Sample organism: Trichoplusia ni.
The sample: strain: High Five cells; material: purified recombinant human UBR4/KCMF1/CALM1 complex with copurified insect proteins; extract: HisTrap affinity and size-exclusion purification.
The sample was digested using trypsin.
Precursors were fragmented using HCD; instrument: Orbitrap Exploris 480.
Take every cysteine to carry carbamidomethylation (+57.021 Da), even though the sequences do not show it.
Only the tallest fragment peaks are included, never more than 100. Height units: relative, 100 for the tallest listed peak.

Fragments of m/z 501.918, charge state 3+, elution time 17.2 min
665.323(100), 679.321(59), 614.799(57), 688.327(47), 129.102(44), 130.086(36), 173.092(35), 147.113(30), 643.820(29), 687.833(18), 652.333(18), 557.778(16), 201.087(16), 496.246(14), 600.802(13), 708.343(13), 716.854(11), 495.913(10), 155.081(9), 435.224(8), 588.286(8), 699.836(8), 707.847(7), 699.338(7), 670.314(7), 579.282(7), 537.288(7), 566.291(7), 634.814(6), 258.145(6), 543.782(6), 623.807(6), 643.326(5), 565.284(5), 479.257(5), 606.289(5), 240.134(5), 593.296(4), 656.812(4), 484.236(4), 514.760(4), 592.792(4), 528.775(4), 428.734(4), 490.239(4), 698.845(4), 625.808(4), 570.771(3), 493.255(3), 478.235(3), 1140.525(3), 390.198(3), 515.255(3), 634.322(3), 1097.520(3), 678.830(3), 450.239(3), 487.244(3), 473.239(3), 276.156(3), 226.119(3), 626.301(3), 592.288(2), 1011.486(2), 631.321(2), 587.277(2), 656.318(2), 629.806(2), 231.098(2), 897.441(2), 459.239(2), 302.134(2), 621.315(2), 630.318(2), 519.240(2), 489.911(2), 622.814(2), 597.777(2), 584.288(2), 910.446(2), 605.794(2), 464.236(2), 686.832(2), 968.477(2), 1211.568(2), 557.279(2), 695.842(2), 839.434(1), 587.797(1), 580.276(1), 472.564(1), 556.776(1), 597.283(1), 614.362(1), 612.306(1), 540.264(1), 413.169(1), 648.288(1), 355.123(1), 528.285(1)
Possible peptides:
#1 AETERLREENEK, 99%
Modified residues: none
Elemental formula: C60H102N20O25
Intensity explained: 57%
Cleavages seen: 10 of 11
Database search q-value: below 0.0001
Protein: Unconventional myosin-Va isoform X1 (LOC113499869, A0A7E5W6V9)
Protein positions: 1329-1340
Neutral mass: 1502.732 Da
Order taken from the database: L6-R7
What each peak is: 147.113 y(1) +K; 276.156 y(2) +E; 390.198 y(3) +N; 519.240 y(4) +E; 648.288 y(5) +E; 459.239 y(7)++ +LR; 537.288 y(8)++ +R; 652.333 y(10)++ +TE; 435.224 y(10)+++; 716.854 y(11)++ +E; 201.087 b(2) +AE; 302.134 b(3) +T; 587.277 b(5) +ER; 428.734 b(7)++ +LR; 493.255 b(8)++ +E; 557.778 b(9)++ +E; 614.799 b(10)++ +N; 679.321 b(11)++ +E; 129.102 y(1)-H2O; 130.086 y(1)-NH3; 258.145 y(2)-H2O; 528.285 y(8)-H2O++; 528.775 y(8)-NH3++; 593.296 y(9)-NH3++; 643.326 y(10)-H2O++; 643.820 y(10)-NH3++; 707.847 y(11)-H2O++; 708.343 y(11)-NH3++; 413.169 b(4)-H2O; 839.434 b(7)-NH3; 968.477 b(8)-NH3; 1097.520 b(9)-NH3; 1211.568 b(10)-NH3; 605.794 b(10)-H2O++; 606.289 b(10)-NH3++; 670.314 b(11)-H2O++; 173.092 a(2); 495.913 p-H2O+++; 496.246 p-NH3+++; 231.098 ET internal